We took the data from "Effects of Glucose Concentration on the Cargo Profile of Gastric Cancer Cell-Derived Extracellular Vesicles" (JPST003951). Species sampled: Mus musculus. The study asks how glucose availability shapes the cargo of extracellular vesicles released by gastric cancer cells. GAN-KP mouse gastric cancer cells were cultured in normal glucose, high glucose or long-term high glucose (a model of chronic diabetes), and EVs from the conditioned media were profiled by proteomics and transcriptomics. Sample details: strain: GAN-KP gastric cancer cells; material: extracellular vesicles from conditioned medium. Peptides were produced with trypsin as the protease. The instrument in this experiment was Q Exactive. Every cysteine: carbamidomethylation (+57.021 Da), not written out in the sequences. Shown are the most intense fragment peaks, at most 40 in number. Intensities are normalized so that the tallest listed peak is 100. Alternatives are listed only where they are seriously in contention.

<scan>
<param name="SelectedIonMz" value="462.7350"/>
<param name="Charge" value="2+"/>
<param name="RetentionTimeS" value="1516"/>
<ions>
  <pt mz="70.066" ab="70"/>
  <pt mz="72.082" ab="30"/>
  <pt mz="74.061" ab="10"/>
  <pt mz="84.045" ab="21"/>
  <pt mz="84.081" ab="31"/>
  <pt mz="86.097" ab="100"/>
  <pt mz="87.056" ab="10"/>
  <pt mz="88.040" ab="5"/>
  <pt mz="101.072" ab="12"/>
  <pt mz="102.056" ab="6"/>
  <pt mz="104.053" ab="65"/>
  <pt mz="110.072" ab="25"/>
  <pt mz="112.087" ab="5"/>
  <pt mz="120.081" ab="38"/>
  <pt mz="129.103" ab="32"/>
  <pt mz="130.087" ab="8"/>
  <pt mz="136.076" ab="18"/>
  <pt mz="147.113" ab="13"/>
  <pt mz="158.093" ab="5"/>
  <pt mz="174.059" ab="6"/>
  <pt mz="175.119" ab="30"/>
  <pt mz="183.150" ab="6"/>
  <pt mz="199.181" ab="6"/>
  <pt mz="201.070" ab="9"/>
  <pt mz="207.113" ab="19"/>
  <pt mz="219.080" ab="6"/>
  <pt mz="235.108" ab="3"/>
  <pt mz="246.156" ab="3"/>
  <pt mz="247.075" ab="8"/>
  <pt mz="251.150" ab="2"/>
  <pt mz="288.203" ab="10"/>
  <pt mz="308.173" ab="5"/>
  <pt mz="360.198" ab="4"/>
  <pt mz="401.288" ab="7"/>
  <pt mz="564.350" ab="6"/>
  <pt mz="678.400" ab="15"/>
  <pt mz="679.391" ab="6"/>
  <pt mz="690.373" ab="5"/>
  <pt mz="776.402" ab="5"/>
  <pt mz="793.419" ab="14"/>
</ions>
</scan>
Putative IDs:
#1 MDNYLIR - 0.99
Calculated mass: 923.4535 Da; Precursor mass error: +2.1 ppm; Intensity explained: 46%; Source protein: Cell surface hyaluronidase (Cemip2, Q5FWI3); Location: 968-974; Taxon: Mus musculus
What each peak is:
immonium L/I 86.097
immonium N 87.056
immonium D 88.040
immonium M 104.053
immonium R-NH3 112.087
immonium Y 136.076
y1-NH3 158.093
y1 175.119
a2 219.080
b2 247.075
y2 288.203
y3 401.288
y4 564.350
y5 678.400
y6-NH3 776.402
y6 793.419